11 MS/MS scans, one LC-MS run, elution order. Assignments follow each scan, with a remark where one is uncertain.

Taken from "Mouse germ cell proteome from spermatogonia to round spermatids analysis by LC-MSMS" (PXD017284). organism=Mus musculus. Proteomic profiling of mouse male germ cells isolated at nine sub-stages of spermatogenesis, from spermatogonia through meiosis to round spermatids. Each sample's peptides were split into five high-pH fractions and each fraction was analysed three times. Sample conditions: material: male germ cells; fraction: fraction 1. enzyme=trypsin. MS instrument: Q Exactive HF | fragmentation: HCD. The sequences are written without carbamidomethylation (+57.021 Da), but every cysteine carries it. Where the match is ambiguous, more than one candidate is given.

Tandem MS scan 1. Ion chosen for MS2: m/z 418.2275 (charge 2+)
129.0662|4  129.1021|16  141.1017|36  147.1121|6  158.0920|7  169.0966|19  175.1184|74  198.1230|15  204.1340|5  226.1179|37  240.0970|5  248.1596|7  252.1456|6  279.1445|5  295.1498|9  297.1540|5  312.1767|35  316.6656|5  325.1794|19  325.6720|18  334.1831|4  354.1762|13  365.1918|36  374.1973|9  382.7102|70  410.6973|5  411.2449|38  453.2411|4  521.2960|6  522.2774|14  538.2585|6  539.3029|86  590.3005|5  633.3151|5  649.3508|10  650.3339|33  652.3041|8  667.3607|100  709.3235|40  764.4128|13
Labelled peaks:
175.1184 y1
312.1767 y2
411.2449 y3
539.3029 y4
667.3607 y5
334.1831 y5++
764.4128 y6
382.7102 y6++
169.0966 b2
297.1540 b3
158.0920 y1-NH3
295.1498 y2-NH3
521.2960 y4-H2O
522.2774 y4-NH3
650.3339 y5-NH3
325.6720 y5-NH3++
374.1973 y6-NH3++
279.1445 b3-H2O
141.1017 a2
198.1230 int(PQ-CO)
226.1179 int(PQ)
354.1762 int(PQQ)
365.1918 int(QVH)
453.2411 int(PQQV)
590.3005 int(PQQVH)
Proposed sequence: APQQVHR, 0.99
Formula: C35H58N14O10; Precursor error: -6.7 ppm; Protein's organism: Mus musculus

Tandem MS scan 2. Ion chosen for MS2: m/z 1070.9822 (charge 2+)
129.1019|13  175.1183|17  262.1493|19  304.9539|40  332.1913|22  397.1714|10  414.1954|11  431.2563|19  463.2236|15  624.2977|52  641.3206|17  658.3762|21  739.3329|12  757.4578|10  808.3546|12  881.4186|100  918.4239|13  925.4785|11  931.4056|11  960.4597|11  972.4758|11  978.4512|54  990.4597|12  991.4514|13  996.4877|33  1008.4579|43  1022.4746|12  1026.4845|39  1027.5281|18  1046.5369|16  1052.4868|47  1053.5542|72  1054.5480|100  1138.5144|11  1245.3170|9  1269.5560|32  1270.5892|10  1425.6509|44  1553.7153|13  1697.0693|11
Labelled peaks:
175.1183 y1
463.2236 y5
881.4186 y9
1138.5144 y12
1269.5560 y13
1425.6509 y15
1553.7153 y17
Proposed sequence: GSQSVEGAGVMAGEPPSHSSGGR, 0.90
Formula: C85H137N29O34S; Precursor error: -4.9 ppm; Protein's organism: Mus musculus

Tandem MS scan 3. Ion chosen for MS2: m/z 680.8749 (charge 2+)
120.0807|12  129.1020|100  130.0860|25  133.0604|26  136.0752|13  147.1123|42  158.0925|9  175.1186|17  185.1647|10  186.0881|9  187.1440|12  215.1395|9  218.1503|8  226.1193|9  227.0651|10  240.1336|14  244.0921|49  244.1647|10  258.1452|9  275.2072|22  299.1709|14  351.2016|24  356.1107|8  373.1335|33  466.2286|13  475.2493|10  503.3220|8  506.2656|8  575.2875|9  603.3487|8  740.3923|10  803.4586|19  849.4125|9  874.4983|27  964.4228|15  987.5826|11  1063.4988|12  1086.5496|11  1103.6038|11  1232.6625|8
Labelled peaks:
147.1123 y1
275.2072 y2
503.3220 y4
1103.6038 y9
1232.6625 y10
258.1452 b2
1086.5496 b9
129.1020 y1-H2O
130.0860 y1-NH3
240.1336 b2-H2O
Proposed sequence: KEMEQLVLDKK, 0.99
Formula: C59H105N15O19S; Precursor error: -5.8 ppm; Protein's organism: Mus musculus
Looks chimeric with: DQELASLKEQAK, charge 2, m/z 680.36; its peaks: y2 218.1503, b2 244.0921, b3 373.1335, y4 475.2493, y5 603.3487, y7 803.4586, y8 874.4983, y9 987.5826

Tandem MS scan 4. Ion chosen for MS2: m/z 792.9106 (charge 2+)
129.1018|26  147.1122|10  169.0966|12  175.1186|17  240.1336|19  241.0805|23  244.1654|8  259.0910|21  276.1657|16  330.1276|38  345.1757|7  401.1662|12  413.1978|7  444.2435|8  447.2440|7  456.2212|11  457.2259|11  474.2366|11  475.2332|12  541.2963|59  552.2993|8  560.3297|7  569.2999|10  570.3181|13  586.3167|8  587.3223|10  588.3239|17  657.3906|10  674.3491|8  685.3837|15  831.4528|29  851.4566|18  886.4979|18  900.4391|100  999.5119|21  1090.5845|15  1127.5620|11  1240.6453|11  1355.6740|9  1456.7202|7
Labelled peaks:
175.1186 y1
276.1657 y2
674.3491 y6
900.4391 y8
999.5119 y9
1127.5620 y10
1240.6453 y11
1355.6740 y12
1456.7202 y13
345.1757 b3
586.3167 b5
685.3837 b6
447.2440 b8-H2O++
657.3906 a6
Proposed sequence: KTDLQVPETAPETR, 0.99
Formula: C67H113N19O25; Precursor error: -5.6 ppm; Protein's organism: Mus musculus

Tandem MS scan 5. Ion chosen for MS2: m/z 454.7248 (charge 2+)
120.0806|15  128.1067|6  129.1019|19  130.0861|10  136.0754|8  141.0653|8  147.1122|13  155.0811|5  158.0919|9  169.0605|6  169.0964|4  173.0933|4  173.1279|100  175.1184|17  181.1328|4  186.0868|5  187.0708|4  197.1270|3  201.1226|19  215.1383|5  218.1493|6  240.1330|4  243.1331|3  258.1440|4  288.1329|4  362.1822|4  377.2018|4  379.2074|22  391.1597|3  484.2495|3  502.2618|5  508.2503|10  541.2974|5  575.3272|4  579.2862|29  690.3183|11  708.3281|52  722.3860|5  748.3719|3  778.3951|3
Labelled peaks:
175.1184 y1
379.2074 y3
508.2503 y4
579.2862 y5
708.3281 y6
201.1226 b2
158.0919 y1-NH3
362.1822 y3-NH3
690.3183 y6-H2O
173.1279 a2
169.0605 int(EG-H2O)
187.0708 int(EG)
215.1383 int(LE-CO)
243.1331 int(LE)
120.0806 imm. F
Proposed sequence: SLEAEGFR, 0.99
Formula: C39H61N11O14; Precursor error: -5.4 ppm; Protein's organism: Mus musculus

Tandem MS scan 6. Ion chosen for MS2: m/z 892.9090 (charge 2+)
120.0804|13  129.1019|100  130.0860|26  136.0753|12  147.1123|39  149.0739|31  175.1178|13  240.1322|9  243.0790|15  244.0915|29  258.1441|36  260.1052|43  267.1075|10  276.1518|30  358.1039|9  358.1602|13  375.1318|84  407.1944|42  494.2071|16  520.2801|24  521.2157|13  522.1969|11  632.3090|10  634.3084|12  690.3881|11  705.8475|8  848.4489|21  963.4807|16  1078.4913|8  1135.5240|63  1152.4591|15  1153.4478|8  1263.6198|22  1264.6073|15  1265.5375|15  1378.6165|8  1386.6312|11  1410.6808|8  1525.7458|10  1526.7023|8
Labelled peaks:
147.1123 y1
276.1518 y2
407.1944 y3
520.2801 y4
690.3881 y6
848.4489 y8
963.4807 y9
1078.4913 y10
1135.5240 y11
1263.6198 y12
632.3090 y12++
1410.6808 y13
705.8475 y13++
260.1052 b2
375.1318 b3
522.1969 b4
1152.4591 b11
1265.5375 b12
1378.6165 b13
129.1019 y1-H2O
130.0860 y1-NH3
258.1441 y2-H2O
243.0790 b2-NH3
358.1039 b3-NH3
494.2071 a4
244.0915 int(QD)
120.0804 imm. F
Proposed sequence: MQDFKGDDGTGLLMEK, 0.99
Formula: C75H121N19O27S2; Precursor error: -4.8 ppm

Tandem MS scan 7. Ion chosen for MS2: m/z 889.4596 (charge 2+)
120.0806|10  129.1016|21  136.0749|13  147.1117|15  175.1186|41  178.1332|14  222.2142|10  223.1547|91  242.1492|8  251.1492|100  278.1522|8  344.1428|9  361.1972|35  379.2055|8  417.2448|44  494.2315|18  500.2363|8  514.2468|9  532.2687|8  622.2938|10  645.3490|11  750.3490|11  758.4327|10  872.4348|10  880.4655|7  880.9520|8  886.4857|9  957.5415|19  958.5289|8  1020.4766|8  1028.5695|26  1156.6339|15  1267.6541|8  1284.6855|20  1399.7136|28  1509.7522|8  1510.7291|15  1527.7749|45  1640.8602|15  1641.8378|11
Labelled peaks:
175.1186 y1
417.2448 y3
532.2687 y4
645.3490 y5
758.4327 y6
886.4857 y7
957.5415 y8
1028.5695 y9
1156.6339 y10
1284.6855 y11
1399.7136 y12
1527.7749 y13
1640.8602 y14
251.1492 b2
379.2055 b3
494.2315 b4
622.2938 b5
750.3490 b6
1020.4766 b9
1267.6541 y11-NH3
1509.7522 y13-H2O
1510.7291 y13-NH3
361.1972 b3-H2O
223.1547 a2
880.4655 parent-H2O++
880.9520 parent-NH3++
242.1492 int(LQ)
Proposed sequence: HLQDQQAAQILDLER, 0.99
Formula: C75H124N24O26; Precursor error: -4.1 ppm; Protein's organism: Mus musculus

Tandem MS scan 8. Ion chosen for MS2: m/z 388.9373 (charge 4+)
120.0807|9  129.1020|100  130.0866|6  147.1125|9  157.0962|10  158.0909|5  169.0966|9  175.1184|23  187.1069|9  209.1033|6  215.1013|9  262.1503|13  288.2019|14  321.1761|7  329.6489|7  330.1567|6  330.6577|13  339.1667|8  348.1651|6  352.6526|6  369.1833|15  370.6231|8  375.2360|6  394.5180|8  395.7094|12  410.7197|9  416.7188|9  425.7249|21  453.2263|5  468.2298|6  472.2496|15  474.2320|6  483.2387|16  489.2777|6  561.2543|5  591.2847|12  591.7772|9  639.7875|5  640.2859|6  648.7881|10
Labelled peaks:
147.1125 y1
262.1503 y4++
468.2298 y8++
129.1020 y1-H2O
130.0866 y1-NH3
120.0807 imm. F
Proposed sequence: TISANMAPDEFTQK, 0.60

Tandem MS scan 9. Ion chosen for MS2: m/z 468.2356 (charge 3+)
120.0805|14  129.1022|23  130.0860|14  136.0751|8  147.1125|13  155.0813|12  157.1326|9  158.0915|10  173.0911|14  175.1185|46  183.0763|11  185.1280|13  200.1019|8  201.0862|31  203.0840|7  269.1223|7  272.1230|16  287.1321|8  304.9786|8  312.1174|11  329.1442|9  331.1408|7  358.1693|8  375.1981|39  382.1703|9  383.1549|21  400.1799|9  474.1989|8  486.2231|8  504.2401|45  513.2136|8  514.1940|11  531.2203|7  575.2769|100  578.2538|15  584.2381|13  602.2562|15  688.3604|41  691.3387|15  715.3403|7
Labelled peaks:
175.1185 y1
375.1981 y3
504.2401 y4
575.2769 y5
688.3604 y6
200.1019 b2
329.1442 b3
400.1799 b4
531.2203 b5
602.2562 b6
715.3403 b7
158.0915 y1-NH3
287.1321 y2-NH3
358.1693 y3-NH3
486.2231 y4-H2O
183.0763 b2-NH3
312.1174 b3-NH3
382.1703 b4-H2O
383.1549 b4-NH3
513.2136 b5-H2O
514.1940 b5-NH3
157.1326 int(AL-CO)
173.0911 int(AE-CO)
185.1280 int(AL)
201.0862 int(AE)
203.0840 int(AM)
272.1230 int(AEA)
Proposed sequence: QAEAMALLAEAER, 0.99
Formula: C58H99N17O21S; Precursor error: -5.2 ppm; Protein's organism: Mus musculus

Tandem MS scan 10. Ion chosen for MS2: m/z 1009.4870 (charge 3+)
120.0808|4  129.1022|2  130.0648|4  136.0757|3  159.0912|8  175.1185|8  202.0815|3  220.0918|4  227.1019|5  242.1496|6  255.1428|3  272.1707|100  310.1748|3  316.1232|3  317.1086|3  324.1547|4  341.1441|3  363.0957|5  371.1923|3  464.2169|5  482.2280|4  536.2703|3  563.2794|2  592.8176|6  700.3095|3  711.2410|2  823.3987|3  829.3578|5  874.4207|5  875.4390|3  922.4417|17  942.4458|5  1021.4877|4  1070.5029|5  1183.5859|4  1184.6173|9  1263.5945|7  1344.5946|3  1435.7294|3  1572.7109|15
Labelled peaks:
175.1185 y1
272.1707 y2
874.4207 y8
1021.4877 y9
1263.5945 y12
922.4417 y18++
242.1496 b2
371.1923 b3
700.3095 b6
829.3578 b7
942.4458 b8
1070.5029 b9
1183.5859 b10
255.1428 y2-NH3
227.1019 int(PE)
324.1547 int(PPE)
464.2169 int(QFST)
120.0808 imm. F
Proposed sequence: LQEAEEELQLPPEGTVGGQFSTADIDPR, 0.90
Formula: C130H204N34O49; Precursor error: -4.1 ppm; Protein's organism: Mus musculus

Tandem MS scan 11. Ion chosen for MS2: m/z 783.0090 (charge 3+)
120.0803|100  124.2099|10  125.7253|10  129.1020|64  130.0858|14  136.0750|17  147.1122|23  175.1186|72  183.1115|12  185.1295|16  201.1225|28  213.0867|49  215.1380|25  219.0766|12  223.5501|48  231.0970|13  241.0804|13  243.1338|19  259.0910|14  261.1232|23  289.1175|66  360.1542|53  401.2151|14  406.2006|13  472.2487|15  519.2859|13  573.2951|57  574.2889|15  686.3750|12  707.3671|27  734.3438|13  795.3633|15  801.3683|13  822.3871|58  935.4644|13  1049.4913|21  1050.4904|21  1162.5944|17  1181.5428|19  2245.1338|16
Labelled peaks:
175.1186 y1
406.2006 y4
519.2859 y5
707.3671 y7
822.3871 y8
935.4644 y9
1050.4904 y10
1181.5428 y11
219.0766 a2
360.1542 int(LMD)
Proposed sequence: MDSEDSISSTLMDIDSTISSGR, 0.90
Formula: C92H155N25O42S2; Precursor error: -6.4 ppm; Protein's organism: Mus musculus